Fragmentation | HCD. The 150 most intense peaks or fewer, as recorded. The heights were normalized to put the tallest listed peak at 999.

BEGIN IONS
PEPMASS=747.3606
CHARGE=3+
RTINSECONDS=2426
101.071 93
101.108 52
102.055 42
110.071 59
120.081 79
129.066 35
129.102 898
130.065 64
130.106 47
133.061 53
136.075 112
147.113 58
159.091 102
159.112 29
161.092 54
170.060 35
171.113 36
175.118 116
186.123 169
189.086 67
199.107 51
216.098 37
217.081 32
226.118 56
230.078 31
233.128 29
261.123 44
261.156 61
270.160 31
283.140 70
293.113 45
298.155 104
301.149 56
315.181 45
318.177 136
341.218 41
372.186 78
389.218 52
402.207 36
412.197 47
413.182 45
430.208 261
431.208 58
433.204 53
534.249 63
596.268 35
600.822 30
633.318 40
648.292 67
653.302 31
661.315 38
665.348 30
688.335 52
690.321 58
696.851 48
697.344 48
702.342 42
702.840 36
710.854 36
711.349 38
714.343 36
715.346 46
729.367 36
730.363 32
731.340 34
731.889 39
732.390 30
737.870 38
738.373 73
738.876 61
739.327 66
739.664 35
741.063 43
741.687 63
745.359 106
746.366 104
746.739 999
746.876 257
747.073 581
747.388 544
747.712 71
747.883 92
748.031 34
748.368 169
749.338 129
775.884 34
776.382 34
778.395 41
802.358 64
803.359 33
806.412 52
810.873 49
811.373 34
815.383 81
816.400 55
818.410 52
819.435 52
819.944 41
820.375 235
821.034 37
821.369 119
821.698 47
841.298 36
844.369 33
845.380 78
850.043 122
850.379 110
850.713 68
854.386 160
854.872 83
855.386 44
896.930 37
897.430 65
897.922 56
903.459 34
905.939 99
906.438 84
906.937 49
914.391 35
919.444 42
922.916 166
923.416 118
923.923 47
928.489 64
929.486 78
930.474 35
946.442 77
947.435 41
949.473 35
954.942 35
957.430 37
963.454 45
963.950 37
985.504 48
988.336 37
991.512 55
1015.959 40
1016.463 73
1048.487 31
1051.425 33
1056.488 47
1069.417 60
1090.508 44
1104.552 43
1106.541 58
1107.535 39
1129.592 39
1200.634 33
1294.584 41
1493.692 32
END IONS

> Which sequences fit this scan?
1) KWDPYKQGFGNVATNTDGKN, probability 99%

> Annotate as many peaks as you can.
101.071 -> Imm-Q, 101.108 -> a1, 120.081 -> Imm-F, 133.061 -> y1, 136.075 -> Imm-Y, 159.091 -> Imm-W, 261.156 -> y2, 298.155 -> b2-NH3, 301.149 -> y3-NH3, 315.181 -> b2, 318.177 -> y3, 389.218 -> internal-PYK, 402.207 -> a3, 412.197 -> b3-H2O, 413.182 -> b3-NH3, 430.208 -> b3, 431.208 -> b3+i, 433.204 -> y4, 534.249 -> y5, 648.292 -> y6, 661.315 -> b11^2, 690.321 -> b5, 702.342 -> b12-NH3^2, 702.840 -> b12-NH3^2+i, 710.854 -> b12^2, 731.340 -> y7-H2O, 737.870 -> b13-NH3^2, 741.687 -> parent-NH3^3, 749.338 -> y7, 775.884 -> y15^2, 776.382 -> y15^2+i, 802.358 -> y8-H2O, 803.359 -> y8-H2O+i, 818.410 -> b6, 820.375 -> y8, 896.930 -> y17-H2O^2, 897.430 -> y17-NH3^2, 905.939 -> y17^2, 906.438 -> y17^2+i, 906.937 -> y17^2+2i, 919.444 -> y9, 954.942 -> y18-NH3^2, 963.454 -> y18^2, 963.950 -> y18^2+i, 985.504 -> b8-H2O, 1016.463 -> y10-NH3, 1056.488 -> y19^2, 1090.508 -> y11, 1294.584 -> y13

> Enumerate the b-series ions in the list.
b2, b3, b5, b6, b11 and b12.

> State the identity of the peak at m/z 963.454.
m/z 963.454 corresponds to y18^2, i.e. the last 18 residues (DPYKQGFGNVATNTDGKN), charge 2+.

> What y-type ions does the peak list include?
y1, y2, y3, y4, y5, y6, y7, y8, y9, y11, y13, y15, y17, y18 and y19.

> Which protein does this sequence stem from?
Fibrinogen beta chain (FGB, P02675), residues 295 to 314.